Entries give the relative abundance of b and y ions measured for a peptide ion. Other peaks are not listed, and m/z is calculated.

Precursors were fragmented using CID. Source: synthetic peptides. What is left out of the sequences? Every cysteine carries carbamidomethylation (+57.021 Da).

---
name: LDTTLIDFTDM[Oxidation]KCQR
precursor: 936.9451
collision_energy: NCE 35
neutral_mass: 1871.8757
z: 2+
mzs: [303.178, 330.166, 431.214, 463.208, 477.710, 544.298, 551.244, 591.303, 608.758, 657.382, 665.300, 721.842, 738.339, 772.409, 785.860, 822.890, 849.889, 853.365, 880.403, 919.477, 954.413, 1020.525, 1101.482, 1135.552, 1216.509, 1282.587, 1329.593, 1410.682, 1442.677, 1570.713, 1698.771]
intensities: [20, 50, 80, 210, 10, 280, 50, 120, 20, 180, 100, 80, 649, 350, 20, 949, 20, 280, 70, 370, 280, 50, 799, 200, 999, 20, 490, 40, 70, 30, 30]
ion: ["y(2)", "b(3)", "b(4)", "y(3)", "y(7) 2+", "b(5)", "y(8) 2+", "y(4)", "y(9) 2+", "b(6)", "y(10) 2+", "y(11) 2+", "y(5)", "b(7)", "b(13) 2+", "y(13) 2+", "b(14) 2+", "y(6)", "y(14) 2+", "b(8)", "y(7)", "b(9)", "y(8)", "b(10)", "y(9)", "b(11)", "y(10)", "b(12)", "y(11)", "b(13)", "b(14)"]

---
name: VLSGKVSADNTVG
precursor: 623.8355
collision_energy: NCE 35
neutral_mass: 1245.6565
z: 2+
mzs: [213.160, 276.155, 300.192, 371.727, 390.198, 429.240, 445.733, 474.243, 485.308, 486.261, 505.225, 517.759, 536.785, 574.301, 576.262, 584.377, 586.320, 663.294, 671.409, 742.446, 762.363, 857.473, 890.458, 947.479, 971.516, 1034.511, 1072.563]
intensities: [50, 10, 30, 20, 30, 20, 10, 20, 150, 50, 60, 160, 559, 50, 120, 200, 999, 70, 160, 110, 40, 130, 10, 40, 60, 230, 210]
ion: ["b(2)", "y(3)", "b(3)", "b(8) 2+", "y(4)", "b(9) 2+", "y(9) 2+", "y(10) 2+", "b(5)", "b(10) 2+", "y(5)", "y(11) 2+", "b(11) 2+", "y(12) 2+", "y(6)", "b(6)", "b(12) 2+", "y(7)", "b(7)", "b(8)", "y(8)", "b(9)", "y(9)", "y(10)", "b(10)", "y(11)", "b(11)"]

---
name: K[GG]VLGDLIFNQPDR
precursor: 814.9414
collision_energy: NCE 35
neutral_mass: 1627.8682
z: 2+
mzs: [290.146, 342.214, 370.719, 387.199, 388.688, 427.261, 455.298, 512.319, 515.257, 559.285, 587.796, 627.346, 629.300, 644.338, 670.372, 693.872, 727.886, 740.430, 776.369, 853.514, 889.453, 1000.583, 1002.537, 1114.625, 1117.564, 1174.585, 1242.684, 1287.669, 1386.738, 1454.764]
intensities: [10, 220, 30, 589, 120, 40, 370, 320, 200, 30, 20, 210, 380, 20, 20, 30, 10, 290, 999, 569, 360, 230, 340, 160, 140, 679, 470, 779, 30, 70]
ion: ["y(2)", "b(2)", "b(6) 2+", "y(3)", "y(6) 2+", "b(7) 2+", "b(3)", "b(4)", "y(4)", "y(9) 2+", "y(10) 2+", "b(5)", "y(5)", "y(11) 2+", "b(11) 2+", "y(12) 2+", "b(12) 2+", "b(6)", "y(6)", "b(7)", "y(7)", "b(8)", "y(8)", "b(9)", "y(9)", "y(10)", "b(10)", "y(11)", "y(12)", "b(12)"]

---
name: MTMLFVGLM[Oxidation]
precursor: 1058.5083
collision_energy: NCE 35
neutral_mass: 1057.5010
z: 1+
mzs: [336.159, 435.227, 477.220, 582.296, 624.288, 695.380, 723.357, 780.378, 826.420, 893.462, 927.468]
intensities: [55, 466, 33, 400, 178, 255, 710, 355, 78, 999, 22]
ion: ["y(3)", "y(4)", "b(4)", "y(5)", "b(5)", "y(6)", "b(6)", "b(7)", "y(7)", "b(8)", "y(8)"]

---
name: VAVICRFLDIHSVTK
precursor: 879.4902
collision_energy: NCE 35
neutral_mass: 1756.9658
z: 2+
mzs: [347.229, 434.261, 537.792, 571.320, 662.863, 684.404, 688.361, 699.397, 706.379, 744.903, 755.914, 794.437, 799.431, 806.437, 829.956, 846.465, 912.515, 959.549, 1059.583, 1074.576, 1187.661, 1324.719, 1375.715, 1411.751, 1510.820]
intensities: [30, 100, 30, 100, 140, 500, 30, 50, 150, 30, 100, 40, 60, 150, 10, 230, 10, 100, 20, 999, 280, 170, 10, 40, 30]
ion: ["y(3)", "y(4)", "b(9) 2+", "y(5)", "b(11) 2+", "y(6)", "y(11) 2+", "b(6)", "b(12) 2+", "y(12) 2+", "b(13) 2+", "y(13) 2+", "y(7)", "b(14) 2+", "y(14) 2+", "b(7)", "y(8)", "b(8)", "y(9)", "b(9)", "b(10)", "b(11)", "y(11)", "b(12)", "b(13)"]

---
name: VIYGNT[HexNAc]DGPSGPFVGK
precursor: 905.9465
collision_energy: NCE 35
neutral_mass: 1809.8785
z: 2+
mzs: [547.287, 604.345, 689.828, 788.430, 799.870, 845.452, 960.479, 1607.759]
intensities: [69, 69, 34, 34, 69, 103, 69, 999]
ion: ["b(5)", "y(6)", "y(12) 2+", "y(8)", "y(14) 2+", "y(9)", "y(10)", "b(14)"]

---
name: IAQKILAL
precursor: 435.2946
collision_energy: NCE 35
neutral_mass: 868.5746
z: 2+
mzs: [132.102, 185.128, 203.139, 313.187, 316.223, 334.229, 343.234, 369.747, 378.753, 441.282, 554.366, 557.402, 667.450, 685.461, 738.487, 756.498]
intensities: [130, 430, 290, 150, 50, 100, 270, 140, 110, 30, 120, 280, 529, 999, 609, 250]
ion: ["y(1)", "b(2)", "y(2)", "b(3)", "y(3)", "b(6) 2+", "y(6) 2+", "b(7) 2+", "y(7) 2+", "b(4)", "b(5)", "y(5)", "b(6)", "y(6)", "b(7)", "y(7)"]